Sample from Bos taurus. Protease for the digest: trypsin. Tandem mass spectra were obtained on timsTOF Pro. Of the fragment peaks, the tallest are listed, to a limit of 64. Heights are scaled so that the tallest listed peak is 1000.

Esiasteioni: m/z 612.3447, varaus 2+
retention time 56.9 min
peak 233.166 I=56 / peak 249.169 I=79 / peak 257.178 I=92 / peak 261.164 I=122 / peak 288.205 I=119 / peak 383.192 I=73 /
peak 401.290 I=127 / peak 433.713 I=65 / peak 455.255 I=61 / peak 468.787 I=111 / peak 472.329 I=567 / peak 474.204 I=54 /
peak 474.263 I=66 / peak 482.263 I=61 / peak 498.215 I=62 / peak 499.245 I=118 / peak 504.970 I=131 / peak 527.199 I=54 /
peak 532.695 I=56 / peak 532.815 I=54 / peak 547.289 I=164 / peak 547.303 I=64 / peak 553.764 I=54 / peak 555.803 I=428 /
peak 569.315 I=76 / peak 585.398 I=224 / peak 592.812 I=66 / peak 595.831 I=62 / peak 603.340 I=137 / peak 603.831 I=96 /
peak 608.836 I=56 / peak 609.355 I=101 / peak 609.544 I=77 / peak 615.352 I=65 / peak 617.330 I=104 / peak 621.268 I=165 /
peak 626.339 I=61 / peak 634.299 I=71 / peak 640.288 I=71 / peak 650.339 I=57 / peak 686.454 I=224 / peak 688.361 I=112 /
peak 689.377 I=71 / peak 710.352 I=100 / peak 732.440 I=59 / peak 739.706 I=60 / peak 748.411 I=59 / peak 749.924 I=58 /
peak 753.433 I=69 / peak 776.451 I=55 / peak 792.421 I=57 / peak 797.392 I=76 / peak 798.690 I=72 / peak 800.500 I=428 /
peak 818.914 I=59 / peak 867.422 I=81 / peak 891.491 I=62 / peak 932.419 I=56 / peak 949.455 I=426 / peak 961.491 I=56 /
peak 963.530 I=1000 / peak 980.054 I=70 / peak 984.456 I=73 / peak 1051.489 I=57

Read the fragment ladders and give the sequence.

The precursor appears at m/z 612.3447 with charge 2+; its neutral mass is 1222.675 Da.

y ladder (C-terminus first), start = water + proton (19.018):
y2 288.205: +269.187 = perhaps L/I + R (order unknown)
y3 401.290: +113.085 = L/I
y4 472.329: +71.039 = A
y5 585.398: +113.069 = L/I
y6 686.454: +101.056 = T
y7 800.500: +114.046 = N
y8 963.530: +163.030 = M(+31.99)
MH+ - last y ion: 260.15 = perhaps F + L/I (order unknown)

What the steps support is [260.15]M(+31.99)NTLAL[269.187]; they leave the rest open. Any L could be I.

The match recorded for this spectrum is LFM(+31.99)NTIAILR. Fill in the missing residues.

260.15 = LF (calculated 260.152)
269.187 = LR (calculated 269.185)
Peptide mass: 1222.674 Da (calculated).

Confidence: 90%
Interpreted peaks: {"a2": 233.17, "b2": 261.16, "y2": 288.21, "y3": 401.29, "y4": 472.33, "y8++": 482.26, "y9-NH3++": 547.29, "y9++": 555.80, "y5": 585.40, "prec-H2O++": 603.34, "prec-NH3++": 603.83, "b5-H2O": 621.27, "y6": 686.45, "y7": 800.50, "y8": 963.53}